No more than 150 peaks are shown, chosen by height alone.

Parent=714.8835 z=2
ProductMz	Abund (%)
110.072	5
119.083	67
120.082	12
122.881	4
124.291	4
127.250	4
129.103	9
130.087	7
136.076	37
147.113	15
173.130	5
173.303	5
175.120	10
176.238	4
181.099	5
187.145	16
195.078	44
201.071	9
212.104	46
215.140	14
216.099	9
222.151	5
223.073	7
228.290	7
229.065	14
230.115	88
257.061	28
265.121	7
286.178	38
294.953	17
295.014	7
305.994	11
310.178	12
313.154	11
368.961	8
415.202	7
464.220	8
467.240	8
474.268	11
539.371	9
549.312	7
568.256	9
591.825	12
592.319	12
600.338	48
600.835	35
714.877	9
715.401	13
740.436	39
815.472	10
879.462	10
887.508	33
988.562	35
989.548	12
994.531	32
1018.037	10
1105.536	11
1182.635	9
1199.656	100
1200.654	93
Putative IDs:
  TQPNTFGLFLYK (prob. 99%)
Mass error: +5.3 ppm; Intensity explained: 55%; Backbone bonds with an ion: 6 of 11; Organism: Homo sapiens; Order not fixed by the main ion series: T1-Q2, P3-N4, G7-L10
Fragment matches: y10 (1199.656); y10 isotope (1200.654); b2 (230.115); y10++ (600.338); b2-H2O (212.104); y6 (740.436); imm. Y (136.076); y8 (988.562); y10++ isotope (600.835); y7 (887.508); y1 (147.113); y2 (310.178); y10-NH3++ (591.825); imm. F (120.082); int(PNT) (313.154); y10-NH3 (1182.635); int(NT) (216.099); y1-H2O (129.103); y1-NH3 (130.087)

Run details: Organism of origin: Homo sapiens. Fragmented by HCD.